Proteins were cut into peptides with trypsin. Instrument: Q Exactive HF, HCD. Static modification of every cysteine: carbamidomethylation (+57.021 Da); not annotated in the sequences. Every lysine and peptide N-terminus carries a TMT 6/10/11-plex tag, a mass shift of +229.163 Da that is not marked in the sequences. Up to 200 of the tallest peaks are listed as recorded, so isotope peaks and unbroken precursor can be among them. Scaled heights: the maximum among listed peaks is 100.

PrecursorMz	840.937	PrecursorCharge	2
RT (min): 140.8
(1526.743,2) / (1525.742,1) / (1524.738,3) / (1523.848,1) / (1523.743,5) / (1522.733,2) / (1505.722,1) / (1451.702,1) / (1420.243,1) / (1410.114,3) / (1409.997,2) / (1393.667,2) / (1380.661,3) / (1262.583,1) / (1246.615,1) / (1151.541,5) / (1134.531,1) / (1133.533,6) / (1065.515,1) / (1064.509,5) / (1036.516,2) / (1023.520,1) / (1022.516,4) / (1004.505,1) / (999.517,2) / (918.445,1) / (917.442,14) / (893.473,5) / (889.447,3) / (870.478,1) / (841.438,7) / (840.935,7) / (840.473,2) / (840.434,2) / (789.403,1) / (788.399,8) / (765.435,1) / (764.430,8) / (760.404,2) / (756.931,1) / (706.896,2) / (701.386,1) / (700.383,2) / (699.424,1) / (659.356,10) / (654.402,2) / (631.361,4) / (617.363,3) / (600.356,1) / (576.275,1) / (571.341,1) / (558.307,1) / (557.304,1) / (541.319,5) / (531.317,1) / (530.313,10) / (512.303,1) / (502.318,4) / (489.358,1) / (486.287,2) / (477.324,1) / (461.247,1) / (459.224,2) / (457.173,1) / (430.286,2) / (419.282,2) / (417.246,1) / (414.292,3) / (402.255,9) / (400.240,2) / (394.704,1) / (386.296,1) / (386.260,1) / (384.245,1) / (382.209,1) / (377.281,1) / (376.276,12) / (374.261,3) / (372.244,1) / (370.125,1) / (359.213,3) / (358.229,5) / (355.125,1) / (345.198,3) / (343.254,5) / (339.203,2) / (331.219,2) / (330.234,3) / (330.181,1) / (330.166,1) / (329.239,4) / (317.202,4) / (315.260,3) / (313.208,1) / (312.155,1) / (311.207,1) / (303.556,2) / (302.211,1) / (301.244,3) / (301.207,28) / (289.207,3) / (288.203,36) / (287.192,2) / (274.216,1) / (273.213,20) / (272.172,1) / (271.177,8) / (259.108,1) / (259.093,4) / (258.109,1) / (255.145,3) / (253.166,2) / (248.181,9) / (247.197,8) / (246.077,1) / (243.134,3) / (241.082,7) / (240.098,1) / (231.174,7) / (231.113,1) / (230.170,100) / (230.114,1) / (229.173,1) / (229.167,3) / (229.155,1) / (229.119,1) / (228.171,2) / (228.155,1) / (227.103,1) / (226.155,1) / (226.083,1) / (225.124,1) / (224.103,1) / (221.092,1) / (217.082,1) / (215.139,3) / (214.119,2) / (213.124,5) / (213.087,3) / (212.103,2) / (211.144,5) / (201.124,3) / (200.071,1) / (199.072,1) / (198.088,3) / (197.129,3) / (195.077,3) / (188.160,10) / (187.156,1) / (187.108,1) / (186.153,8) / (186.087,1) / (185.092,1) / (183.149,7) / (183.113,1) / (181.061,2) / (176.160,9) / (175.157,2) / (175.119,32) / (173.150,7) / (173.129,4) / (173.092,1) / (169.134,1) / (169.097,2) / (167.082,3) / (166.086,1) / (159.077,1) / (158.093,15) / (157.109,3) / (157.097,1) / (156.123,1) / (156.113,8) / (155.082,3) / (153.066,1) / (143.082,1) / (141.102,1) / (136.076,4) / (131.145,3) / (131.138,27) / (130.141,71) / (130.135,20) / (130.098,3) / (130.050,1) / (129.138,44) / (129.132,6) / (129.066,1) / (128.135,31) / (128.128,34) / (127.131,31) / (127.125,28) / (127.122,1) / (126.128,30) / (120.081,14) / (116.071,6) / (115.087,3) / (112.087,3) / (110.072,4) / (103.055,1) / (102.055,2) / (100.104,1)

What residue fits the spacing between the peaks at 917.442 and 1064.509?
They sit 147.067 apart, and that matches phenylalanine (F) (residue mass 147.068).

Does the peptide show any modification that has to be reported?
No, none to report.

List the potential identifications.
ATQEEEFSLELR (99%)

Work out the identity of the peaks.
  102.06 immonium E
  112.09 immonium R-NH3
  120.08 immonium F
  126.13 reporter
  127.12 reporter
  127.13 reporter
  127.13 reporter
  128.13 reporter
  128.14 reporter
  129.13 reporter
  129.14 reporter
  130.14 reporter
  130.14 reporter
  131.14 reporter
  131.15 reporter
  157.11 y(1)-H2O
  158.09 y(1)-NH3
  173.13 int(SL-CO)
  175.12 y(1)
  183.11 int(SL-H2O)
  201.12 int(SL)
  212.10 int(TQ-H2O)
  215.14 int(LE-CO)
  225.12 int(LE-H2O)
  230.11 int(TQ)
  230.17 intact tag
  231.17 intact tag 13C
  240.10 int(QE-H2O)
  241.08 int(EE-H2O)
  243.13 int(LE)
  258.11 int(QE)
  259.09 int(EE)
  271.18 y(2)-NH3
  273.21 a(1)
  274.22 a(1) 13C
  288.20 y(2)
  289.21 y(2) 13C
  301.21 b(1)
  302.21 b(1) 13C
  312.16 int(SLE-H2O)
  330.17 int(SLE)
  374.26 a(2)
  384.25 b(2)-H2O
  402.26 b(2)
  417.25 y(3)
  502.32 a(3)
  512.30 b(3)-H2O
  530.31 b(3)
  531.32 b(3) 13C
  617.36 y(5)
  631.36 a(4)
  659.36 b(4)
  760.40 a(5)
  764.43 y(6)
  765.44 y(6) 13C
  788.40 b(5)
  789.40 b(5) 13C
  840.94 parent²⁺
  841.44 parent²⁺ 13C
  889.45 a(6)
  893.47 y(7)
  917.44 b(6)
  918.45 b(6) 13C
  1004.51 y(8)-H2O
  1022.52 y(8)
  1023.52 y(8) 13C
  1036.52 a(7)
  1064.51 b(7)
  1065.52 b(7) 13C
  1133.53 b(8)-H2O
  1134.53 b(8)-H2O 13C
  1151.54 b(8)
  1246.62 b(9)-H2O
  1262.58 y(10)-NH3
  1380.66 y(11)
  1393.67 b(10)

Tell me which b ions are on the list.
b1, b2, b3, b4, b5, b6, b7, b8 and b10.

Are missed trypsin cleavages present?
Zero missed sites.

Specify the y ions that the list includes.
y1, y2, y3, y5, y6, y7, y8 and y11.